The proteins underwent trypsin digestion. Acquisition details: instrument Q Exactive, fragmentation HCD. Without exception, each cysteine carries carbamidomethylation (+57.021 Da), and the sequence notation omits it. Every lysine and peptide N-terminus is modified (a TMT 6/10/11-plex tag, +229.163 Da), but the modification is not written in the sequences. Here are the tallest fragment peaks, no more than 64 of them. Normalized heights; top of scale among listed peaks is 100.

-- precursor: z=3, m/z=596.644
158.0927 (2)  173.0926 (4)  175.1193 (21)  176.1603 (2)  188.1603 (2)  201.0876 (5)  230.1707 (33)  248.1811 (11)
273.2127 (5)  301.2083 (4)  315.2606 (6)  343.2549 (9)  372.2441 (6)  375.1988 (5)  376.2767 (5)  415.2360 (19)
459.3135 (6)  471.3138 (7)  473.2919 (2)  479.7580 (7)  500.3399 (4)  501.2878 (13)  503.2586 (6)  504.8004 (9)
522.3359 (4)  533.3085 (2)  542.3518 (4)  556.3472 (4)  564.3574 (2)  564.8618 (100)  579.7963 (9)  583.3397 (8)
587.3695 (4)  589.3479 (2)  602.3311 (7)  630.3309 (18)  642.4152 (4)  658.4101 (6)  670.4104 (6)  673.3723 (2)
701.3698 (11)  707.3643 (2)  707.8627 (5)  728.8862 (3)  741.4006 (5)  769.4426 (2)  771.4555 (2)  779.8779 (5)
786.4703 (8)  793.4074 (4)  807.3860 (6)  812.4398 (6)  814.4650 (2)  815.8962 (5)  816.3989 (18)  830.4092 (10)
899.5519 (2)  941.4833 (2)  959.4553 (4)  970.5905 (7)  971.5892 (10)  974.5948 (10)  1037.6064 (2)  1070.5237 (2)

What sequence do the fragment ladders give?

Precursor neutral mass is 1786.910 Da (m/z 596.644, charge state 3+).

y series from the C-terminal end, starting value H2O + H+ (19.018):
y1 175.1193: +156.1015 = R
y3 375.1988: +200.0795 = a gap that may be A + E (this step gives no order)
y4 503.2586: +128.0598 = Q
y5 602.3311: +99.0725 = V
Step from the last y ion to MH+: 1185.59 = an unread stretch

b series | from N-terminus | start H+ (1.007):
b1 301.2083: +300.2010 = A with the terminal +229.16
b2 372.2441: +71.0358 = A
b3 501.2878: +129.0437 = E
b4 630.3309: +129.0431 = E
b5 701.3698: +71.0389 = A
b6 830.4092: +129.0394 = E
b7 959.4553: +129.0461 = E

The complement of y 602.3311 lies 227.14 from b 959.4553: a gap that may be A + R, or L/I + N, or Q + V (this step gives no order)

Result: AAEEAEE<gap 227.14>VQ<gap 200.0795>R, incomplete where a mass is shown.

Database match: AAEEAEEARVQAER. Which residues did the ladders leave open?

227.14: AR, 227.138 by calculation
200.0795: AE, 200.080 by calculation
The whole peptide comes to 1786.901 Da, against 1786.910 measured.

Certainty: almost certain, 99%
Peak labels: 158.0927 -> y1-NH3; 175.1193 -> y1; 230.1707 -> cleaved tag; 273.2127 -> a1; 301.2083 -> b1; 372.2441 -> b2; 375.1988 -> y3; 415.2360 -> y7++; 473.2919 -> a3; 479.7580 -> y8++; 501.2878 -> b3; 503.2586 -> y4; 579.7963 -> y10++; 602.3311 -> y5; 630.3309 -> b4; 673.3723 -> a5; 701.3698 -> b5; 707.3643 -> b11++; 741.4006 -> y6-NH3; 812.4398 -> y7-NH3; 830.4092 -> b6; 941.4833 -> y8-NH3; 959.4553 -> b7; 1070.5237 -> y9-NH3